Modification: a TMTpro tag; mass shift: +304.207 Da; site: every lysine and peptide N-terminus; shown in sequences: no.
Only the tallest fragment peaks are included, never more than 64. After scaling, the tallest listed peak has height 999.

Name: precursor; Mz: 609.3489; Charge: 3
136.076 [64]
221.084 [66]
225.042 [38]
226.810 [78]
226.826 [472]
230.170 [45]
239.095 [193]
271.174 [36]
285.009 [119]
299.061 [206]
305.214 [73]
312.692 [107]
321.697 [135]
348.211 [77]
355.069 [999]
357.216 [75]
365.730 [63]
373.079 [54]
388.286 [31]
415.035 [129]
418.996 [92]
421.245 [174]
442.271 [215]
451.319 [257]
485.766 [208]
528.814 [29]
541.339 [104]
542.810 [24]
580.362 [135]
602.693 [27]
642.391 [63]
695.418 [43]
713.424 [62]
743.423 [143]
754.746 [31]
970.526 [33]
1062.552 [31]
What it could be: {"HVTAQELYEK": "99%"}
PTMs: only the fixed ones; Theoretical neutral mass: 1825.0231 Da; Protein match: Ferric uptake regulation protein (fur, Q6MKF0); Position in protein: 57-66; Order not shown by the fragments: none
Labelled peaks:
  136.08 Imm-Y
  271.17 b2^2
  305.21 tag ion
  312.69 b3-18^2
  321.70 b3^2
  348.21 b4-18^2
  357.22 b4^2
  421.25 b5^2
  442.27 b1
  451.32 y1
  485.77 b6^2
  541.34 b2
  580.36 y2
  642.39 b3
  695.42 b4-18
  713.42 b4
  743.42 y3
  970.53 b6

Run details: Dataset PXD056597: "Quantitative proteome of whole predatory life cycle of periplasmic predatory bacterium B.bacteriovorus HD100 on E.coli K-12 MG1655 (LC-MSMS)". The sample under study is from Bdellovibrio bacteriovorus HD100. Sample conditions: strain: HD100 and K-12 MG1655; material: cell pellet; genotype: wild type; medium: Ca/HEPES buffer. Proteins were proteolysed with trypsin. Acquisition was done on Orbitrap Fusion Lumos.